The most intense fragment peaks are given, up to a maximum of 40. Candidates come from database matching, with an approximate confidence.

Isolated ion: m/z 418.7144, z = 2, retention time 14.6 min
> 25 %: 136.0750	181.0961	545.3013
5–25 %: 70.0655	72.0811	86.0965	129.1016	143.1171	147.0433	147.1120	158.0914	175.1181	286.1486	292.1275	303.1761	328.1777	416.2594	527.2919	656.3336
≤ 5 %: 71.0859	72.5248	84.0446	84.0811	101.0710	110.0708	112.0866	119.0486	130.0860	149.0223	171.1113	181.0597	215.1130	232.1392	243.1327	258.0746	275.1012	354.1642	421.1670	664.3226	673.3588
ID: YQEIAGR (almost certain, 99%)
Modified residues: none; Elemental formula: C36H57N11O12; Mass error: -5.5 ppm; Backbone bonds with an ion: 6 of 6; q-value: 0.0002; Protein: Iron-sulfur cluster carrier protein (NITMOv2_0339, A0A0K2G844); Position in protein: 287-293; Organism: Nitrospira moscoviensis; Observed mass: 835.414 Da; Residues whose order the peaks leave open: none
Annotation: 136.0750 immonium Y, 545.3013 y5, 416.2594 y4, 86.0965 immonium L/I, 303.1761 y3, 175.1181 y1, 656.3336 y6-NH3, 292.1275 b2, 328.1777 y6-H2O++, 286.1486 y3-NH3, 158.0914 y1-NH3, 527.2919 y5-H2O, 275.1012 b2-NH3, 232.1392 y2, 673.3588 y6, 215.1130 y2-NH3, 101.0710 immonium Q, 112.0866 immonium R-NH3, 84.0446 immonium E-H2O, 243.1327 int(EI), 421.1670 b3

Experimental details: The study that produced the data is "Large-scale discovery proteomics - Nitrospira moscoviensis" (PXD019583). Material from Nitrospira moscoviensis was analysed. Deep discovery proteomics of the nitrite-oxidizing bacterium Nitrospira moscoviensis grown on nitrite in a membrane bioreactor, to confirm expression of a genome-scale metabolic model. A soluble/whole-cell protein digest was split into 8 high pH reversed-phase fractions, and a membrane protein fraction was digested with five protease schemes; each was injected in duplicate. Sample details: run type: fraction series; strain: M-1; genome: NZ_CP011801.1; material: cells; medium: NOB mineral salts medium with nitrite; setting: membrane bioreactor, steady state; extract: soluble protein fraction, high pH reversed-phase fractionated; fraction: high pH fraction 2. Digestion was done with trypsin. Instrument | Q Exactive.